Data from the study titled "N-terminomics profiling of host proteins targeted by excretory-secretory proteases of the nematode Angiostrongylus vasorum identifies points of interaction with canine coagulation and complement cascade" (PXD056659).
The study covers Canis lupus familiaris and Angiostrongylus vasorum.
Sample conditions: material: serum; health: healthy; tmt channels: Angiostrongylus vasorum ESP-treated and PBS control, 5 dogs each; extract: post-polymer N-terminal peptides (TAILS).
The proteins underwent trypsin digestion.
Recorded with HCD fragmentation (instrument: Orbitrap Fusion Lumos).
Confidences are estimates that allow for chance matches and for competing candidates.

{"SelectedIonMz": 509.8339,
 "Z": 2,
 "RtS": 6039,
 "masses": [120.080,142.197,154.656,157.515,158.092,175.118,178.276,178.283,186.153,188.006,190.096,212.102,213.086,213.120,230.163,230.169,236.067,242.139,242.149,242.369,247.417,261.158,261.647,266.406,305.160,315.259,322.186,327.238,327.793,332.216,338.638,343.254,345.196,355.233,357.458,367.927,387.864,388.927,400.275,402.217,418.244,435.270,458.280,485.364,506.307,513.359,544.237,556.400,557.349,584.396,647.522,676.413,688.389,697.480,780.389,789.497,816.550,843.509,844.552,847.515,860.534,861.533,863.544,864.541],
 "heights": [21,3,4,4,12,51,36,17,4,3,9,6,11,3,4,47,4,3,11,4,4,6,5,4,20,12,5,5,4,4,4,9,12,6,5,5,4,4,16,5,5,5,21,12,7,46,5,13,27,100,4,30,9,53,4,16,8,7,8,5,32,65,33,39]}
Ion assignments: 175.118 y1 +R; 322.186 y2 +F; 435.270 y3 +L; 506.307 y4 +A; 676.413 y6 +GL; 343.254 b1 +(+229.16)-L; 400.275 b2 +G; 513.359 b3 +L; 584.396 b4 +A; 697.480 b5 +L; 844.552 b6 +F; 158.092 y1-NH3; 305.160 y2-NH3; 418.244 y3-NH3; 315.259 a1; 485.364 a3; 556.400 a4; 816.550 a6; 242.149 int. GLA; 261.158 int. LF; 355.233 int. GLAL; 120.080 imm(F); 230.169 cleaved tag
Top hit: (+229.16)-LGLALFR
Estimated probability: 99%
Mods: a TMT 6/10/11-plex tag on the N-terminus
Chemical formula: C46[13C]4H84N11[15N]O10
Matched intensity: 53%
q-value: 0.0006
Observed mass: 1017.653 Da
Cleavage: one end was not made by the enzyme